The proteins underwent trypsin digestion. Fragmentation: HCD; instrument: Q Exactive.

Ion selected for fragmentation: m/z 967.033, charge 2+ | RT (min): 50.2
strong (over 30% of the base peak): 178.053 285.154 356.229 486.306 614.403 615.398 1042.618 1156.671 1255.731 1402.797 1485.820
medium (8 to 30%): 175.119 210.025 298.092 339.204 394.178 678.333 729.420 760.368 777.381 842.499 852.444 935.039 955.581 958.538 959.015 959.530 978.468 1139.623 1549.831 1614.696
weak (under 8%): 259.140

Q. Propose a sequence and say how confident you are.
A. LGNVM[Oxidation]FVNSLIDKPITR [0.99]

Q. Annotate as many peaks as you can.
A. 175.119 y_1; 486.306 y_4; 614.403 y_5; 729.420 y_6; 842.499 y_7; 955.581 y_8; 1042.618 y_9; 1156.671 y_10; 1255.731 y_11; 1402.797 y_12; 1549.831 y_13; 285.154 b_3; 678.333 b_6; 777.381 b_7; 978.468 b_9; 259.140 y_2-NH3; 1139.623 y_10-NH3; 760.368 b_7-NH3; 958.538 parent-NH3++; 394.178 int VM[Oxidation]F

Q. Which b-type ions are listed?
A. b3, b6, b7 and b9.